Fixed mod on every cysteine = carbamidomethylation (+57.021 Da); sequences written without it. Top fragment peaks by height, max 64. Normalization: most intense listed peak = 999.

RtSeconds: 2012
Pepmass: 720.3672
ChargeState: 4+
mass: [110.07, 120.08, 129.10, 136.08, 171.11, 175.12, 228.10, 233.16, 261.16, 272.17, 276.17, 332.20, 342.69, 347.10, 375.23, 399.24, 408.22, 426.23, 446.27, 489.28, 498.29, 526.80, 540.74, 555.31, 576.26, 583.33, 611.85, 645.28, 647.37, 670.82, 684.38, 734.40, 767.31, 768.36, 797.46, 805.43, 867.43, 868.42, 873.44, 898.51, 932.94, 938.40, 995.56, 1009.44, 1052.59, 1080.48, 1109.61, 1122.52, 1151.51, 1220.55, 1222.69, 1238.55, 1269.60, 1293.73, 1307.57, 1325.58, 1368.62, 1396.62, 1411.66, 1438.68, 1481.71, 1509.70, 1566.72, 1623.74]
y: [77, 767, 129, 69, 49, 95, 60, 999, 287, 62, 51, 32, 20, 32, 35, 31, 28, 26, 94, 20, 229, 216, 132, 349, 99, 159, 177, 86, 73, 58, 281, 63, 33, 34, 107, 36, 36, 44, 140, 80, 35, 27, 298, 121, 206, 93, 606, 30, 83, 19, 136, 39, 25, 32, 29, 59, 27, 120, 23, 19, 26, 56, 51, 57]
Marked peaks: 233.16 -> a2, 120.08 -> Imm-F, 1109.61 -> y11, 555.31 -> y11²⁺, 995.56 -> y9, 261.16 -> b2, 684.38 -> y6, 498.29 -> y9²⁺, 526.80 -> y10²⁺, 1052.59 -> y10, 611.85 -> y12²⁺, 583.33 -> y5, 873.44 -> y25³⁺, 1222.69 -> y12, 797.46 -> y7, 175.12 -> y1, 446.27 -> y4, 898.51 -> y8, 110.07 -> Imm-H, 647.37 -> y13²⁺, 136.08 -> Imm-Y, 734.40 -> y15²⁺, 670.82 -> b11²⁺, 276.17 -> y2, 171.11 -> int LG, 805.43 -> y17²⁺, 375.23 -> y3, 347.10 -> int ADC, 332.20 -> b3, 1293.73 -> y13, 399.24 -> y7²⁺, 1269.60 -> b10, 1411.66 -> b12, 342.69 -> y6²⁺, 489.28 -> y9-H2O²⁺
Peptide: FIADCYTRLEAASSALGGPTLTHAVTR
Confidence: 0.99
Mods: only the fixed ones; Elemental formula: C125H200N36O40S; Calculated mass: 2877.4443 Da; Mass error: -1.6 ppm; Protein's organism: Homo sapiens; Precursor neutral mass: 2877.440 Da; Order not shown by the fragments: F1-I2, D4-E10

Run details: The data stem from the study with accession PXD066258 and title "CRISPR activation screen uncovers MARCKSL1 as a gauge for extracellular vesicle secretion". The sample comes from Homo sapiens. The enzyme used for digestion was trypsin. Acquired with HCD fragmentation.